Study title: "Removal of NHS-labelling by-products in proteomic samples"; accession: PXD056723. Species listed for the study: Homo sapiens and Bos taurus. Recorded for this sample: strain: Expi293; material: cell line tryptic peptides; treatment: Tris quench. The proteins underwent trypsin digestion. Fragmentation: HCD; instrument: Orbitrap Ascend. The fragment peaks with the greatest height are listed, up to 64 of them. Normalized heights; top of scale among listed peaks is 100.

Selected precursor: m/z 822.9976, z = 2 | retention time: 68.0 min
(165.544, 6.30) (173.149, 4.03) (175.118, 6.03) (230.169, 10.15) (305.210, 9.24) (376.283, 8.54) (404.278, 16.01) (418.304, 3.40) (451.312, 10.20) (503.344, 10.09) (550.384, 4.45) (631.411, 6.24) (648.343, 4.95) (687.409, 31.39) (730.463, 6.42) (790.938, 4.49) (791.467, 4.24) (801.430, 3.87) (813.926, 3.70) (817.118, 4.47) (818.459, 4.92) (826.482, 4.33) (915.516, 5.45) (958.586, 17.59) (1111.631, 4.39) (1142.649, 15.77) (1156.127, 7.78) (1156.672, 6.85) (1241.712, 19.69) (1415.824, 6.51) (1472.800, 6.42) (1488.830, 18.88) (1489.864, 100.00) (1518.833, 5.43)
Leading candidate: [+304.2071]-VVGAVIDQGLITR (very strong)
Modified residues: a TMTpro tag on the N-terminus
Explained intensity: 40%
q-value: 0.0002
Protein match: Uncharacterized protein C11orf98 (C11orf98, E9PRG8)
Position in protein: 36-48
Order taken from the database: G3-A4, I6-D7, Q8-T12
Marked peaks: y1 = 175.12 | tag ion = 305.21 | a1 = 376.28 | b1 = 404.28 | b2 = 503.34 | b4 = 631.41 | y6 = 687.41 | b5 = 730.46 | y8 = 915.52 | b7 = 958.59 | y11 = 1142.65 | y12 = 1241.71